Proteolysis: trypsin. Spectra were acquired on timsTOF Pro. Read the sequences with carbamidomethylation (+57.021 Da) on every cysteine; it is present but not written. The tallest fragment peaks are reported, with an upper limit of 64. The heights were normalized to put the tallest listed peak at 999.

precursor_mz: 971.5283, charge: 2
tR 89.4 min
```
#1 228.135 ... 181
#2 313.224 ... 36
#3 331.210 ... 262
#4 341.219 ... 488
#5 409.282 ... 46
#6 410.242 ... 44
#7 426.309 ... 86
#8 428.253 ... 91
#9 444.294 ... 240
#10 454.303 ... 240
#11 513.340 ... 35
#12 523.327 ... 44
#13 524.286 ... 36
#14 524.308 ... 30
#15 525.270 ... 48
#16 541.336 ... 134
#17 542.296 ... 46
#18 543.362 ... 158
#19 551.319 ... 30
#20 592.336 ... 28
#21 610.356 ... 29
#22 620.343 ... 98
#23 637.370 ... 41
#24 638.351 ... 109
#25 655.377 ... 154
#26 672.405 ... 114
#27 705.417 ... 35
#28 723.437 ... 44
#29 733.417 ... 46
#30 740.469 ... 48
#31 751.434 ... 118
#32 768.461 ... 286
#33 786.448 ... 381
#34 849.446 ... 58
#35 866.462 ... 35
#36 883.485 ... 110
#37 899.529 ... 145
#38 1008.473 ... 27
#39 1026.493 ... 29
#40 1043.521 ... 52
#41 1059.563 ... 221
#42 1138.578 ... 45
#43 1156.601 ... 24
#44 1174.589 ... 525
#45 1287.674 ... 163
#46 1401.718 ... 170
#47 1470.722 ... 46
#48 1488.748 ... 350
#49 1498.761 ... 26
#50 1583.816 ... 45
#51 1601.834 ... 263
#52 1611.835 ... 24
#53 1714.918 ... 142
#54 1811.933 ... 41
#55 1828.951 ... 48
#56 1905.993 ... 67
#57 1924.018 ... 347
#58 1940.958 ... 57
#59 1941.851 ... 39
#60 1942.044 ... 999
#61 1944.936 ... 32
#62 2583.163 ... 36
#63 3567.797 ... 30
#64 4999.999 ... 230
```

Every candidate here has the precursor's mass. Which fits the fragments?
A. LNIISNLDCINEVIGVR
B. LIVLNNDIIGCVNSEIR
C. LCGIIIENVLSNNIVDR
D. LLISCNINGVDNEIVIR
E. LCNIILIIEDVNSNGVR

Best fit: A
Matching b and y ions: 25 for A, 1 for B, 1 for C, 1 for D and 3 for E.

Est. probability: 99%
Explained peaks:
1942.044	p
1174.589	y10
341.219	b3
786.448	y7
1488.748	y13
768.461	b7
1601.834	y14
331.210	y3
444.294	y4
454.303	b4
1059.563	y9
228.135	b2
1401.718	y12
1287.674	y11
543.362	y5
655.377	b6
899.529	y8
1714.918	y15
541.336	b5
751.434	b7-NH3
672.405	y6
883.485	b8
638.351	b6-NH3
428.253	int NIIS
426.309	a4
849.446	y15-NH3^2
1043.521	b9
740.469	a7
1828.951	y16
1583.816	y14-H2O
523.327	b5-H2O
1811.933	y16-NH3
637.370	b6-H2O
313.224	a3
866.462	b8-NH3
513.340	a5
524.308	b5-NH3
1026.493	b9-NH3
1498.761	b13
1611.835	b14
1156.601	b10